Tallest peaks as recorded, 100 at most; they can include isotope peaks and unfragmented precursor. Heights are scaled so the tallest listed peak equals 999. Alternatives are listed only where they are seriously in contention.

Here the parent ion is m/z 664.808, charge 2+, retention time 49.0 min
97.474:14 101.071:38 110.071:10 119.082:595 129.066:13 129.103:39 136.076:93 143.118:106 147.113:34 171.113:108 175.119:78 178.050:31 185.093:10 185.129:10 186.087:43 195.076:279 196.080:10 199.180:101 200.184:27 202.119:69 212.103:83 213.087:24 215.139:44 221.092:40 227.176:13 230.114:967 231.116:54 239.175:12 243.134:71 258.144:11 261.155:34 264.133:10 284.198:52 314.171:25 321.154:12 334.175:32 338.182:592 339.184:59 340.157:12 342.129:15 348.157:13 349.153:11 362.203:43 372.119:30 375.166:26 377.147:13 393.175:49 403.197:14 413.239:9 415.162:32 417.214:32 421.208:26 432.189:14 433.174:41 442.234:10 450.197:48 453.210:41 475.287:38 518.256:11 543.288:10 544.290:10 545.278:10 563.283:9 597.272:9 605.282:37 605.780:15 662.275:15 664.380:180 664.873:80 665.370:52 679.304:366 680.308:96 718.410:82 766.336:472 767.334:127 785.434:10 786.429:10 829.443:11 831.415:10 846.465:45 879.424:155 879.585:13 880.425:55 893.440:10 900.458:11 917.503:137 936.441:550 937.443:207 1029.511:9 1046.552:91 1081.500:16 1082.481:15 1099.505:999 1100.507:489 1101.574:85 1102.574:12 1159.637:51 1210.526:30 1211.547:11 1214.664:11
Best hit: TQYGLSPEDYR
Assignment confidence: confident
Modifications: none; Formula: C58H85N15O21; Calculated monoisotopic mass: 1327.6044 Da; Explained intensity: 68%; Cleavages seen: 8 of 10; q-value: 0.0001; Measured neutral mass: 1327.601 Da; Order not fixed by the main ion series: T1-Q2, P7-E8
Peak identities: y9 (1099.505), b2 (230.114), y2 (338.182), y8 (936.441), y9 iso1 (1100.507), y6 (766.336), y5 (679.304), y8 iso1 (937.443), y7 (879.424), y6 iso1 (767.334), y5 iso1 (680.308), imm. Y (136.076), b2-H2O (212.103), y1 (175.119), a2 (202.119), y2 iso1 (339.184), y7 iso1 (880.425), b2 iso1 (231.116), b3 (393.175), b4 (450.197), y3 (453.210), b4-NH3 (433.174), int. YG (221.092), imm. Q (101.071), y10-H2O++ (605.282), int. YGL (334.175), y10-NH3 (1210.526), int. YGLS (421.208), b3-H2O (375.166), b2-NH3 (213.087), y9-H2O (1081.500), y9-NH3 (1082.481), y10-H2O++ iso1 (605.780), int. PED (342.129), y5-NH3 (662.275), b4-H2O (432.189), y5++ (340.157), y2-NH3 (321.154), int. QYG (349.153), int. GLS (258.144), int. SP (185.093), b5 (563.283)
Further peaks fit a co-eluting peptide: AVLEAQGSVLTNK (2+), giving y1 (147.113), b2 (171.113), y2 (261.155), b3 (284.198), y3 (362.203), b4 (413.239), y4 (475.287), y7 (718.410), y8 (846.465), y9 (917.503), y10 (1046.552), y11 (1159.637)

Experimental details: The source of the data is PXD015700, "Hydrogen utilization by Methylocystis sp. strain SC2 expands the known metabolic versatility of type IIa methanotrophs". This one is from Methylocystis hydrogenophila. Conditions of this sample: strain: SC2; material: cells. The proteins were cleaved with trypsin. Spectrometer: Q Exactive.